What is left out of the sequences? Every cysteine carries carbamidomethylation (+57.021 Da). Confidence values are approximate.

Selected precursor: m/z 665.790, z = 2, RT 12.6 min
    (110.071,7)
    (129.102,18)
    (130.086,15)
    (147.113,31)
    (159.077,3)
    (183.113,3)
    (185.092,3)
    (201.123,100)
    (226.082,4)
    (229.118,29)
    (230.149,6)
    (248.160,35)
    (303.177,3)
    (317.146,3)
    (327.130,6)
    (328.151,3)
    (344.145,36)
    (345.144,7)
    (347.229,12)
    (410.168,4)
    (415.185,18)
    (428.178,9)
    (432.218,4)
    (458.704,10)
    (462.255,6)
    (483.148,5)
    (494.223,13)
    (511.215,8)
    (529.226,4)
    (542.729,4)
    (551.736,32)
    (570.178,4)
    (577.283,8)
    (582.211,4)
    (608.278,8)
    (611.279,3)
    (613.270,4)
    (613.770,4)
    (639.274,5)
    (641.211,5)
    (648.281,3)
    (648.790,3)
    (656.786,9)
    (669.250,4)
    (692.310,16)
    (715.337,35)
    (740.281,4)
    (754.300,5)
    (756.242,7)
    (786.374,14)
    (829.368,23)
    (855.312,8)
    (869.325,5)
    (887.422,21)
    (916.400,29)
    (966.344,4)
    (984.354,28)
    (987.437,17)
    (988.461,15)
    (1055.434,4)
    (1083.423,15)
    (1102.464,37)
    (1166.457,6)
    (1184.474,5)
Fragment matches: 147.113 [y1 +K] | 248.160 [y2 +T] | 347.229 [y3 +V] | 462.255 [y4 +D] | 577.283 [y5 +D] | 692.310 [y6 +D] | 829.368 [y7 +H] | 916.400 [y8 +S] | 458.704 [y8(2+)] | 987.437 [y9 +A] | 494.223 [y9(2+)] | 1102.464 [y10 +D] | 551.736 [y10(2+)] | 608.278 [y11(2+) +I] | 229.118 [b2 +DI] | 344.145 [b3 +D] | 415.185 [b4 +A] | 639.274 [b6 +SH] | 754.300 [b7 +D] | 869.325 [b8 +D] | 984.354 [b9 +D] | 1083.423 [b10 +V] | 1184.474 [b11 +T] | 129.102 [y1-H2O] | 130.086 [y1-NH3] | 230.149 [y2-H2O] | 542.729 [y10-H2O(2+)] | 966.344 [b9-H2O] | 1166.457 [b11-H2O] | 201.123 [a2] | 611.279 [a6] | 1055.434 [a10] | 656.786 [precursor-H2O(2+)] | 159.077 [internal-AS] | 483.148 [internal-HDDD] | 110.071 [immonium H]
Best candidate: DIDASHDDDVTK
Conf.: 99%
Calculated mass: 1329.5685 Da; Share of listed intensity explained: 76%; Backbone bonds with an ion: 11 of 11; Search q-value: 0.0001; Taxon: Streptomyces albidoflavus; Residues whose order the peaks leave open: none

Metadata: Proteins were proteolysed with trypsin. Measured on Orbitrap Exploris 480 (HCD).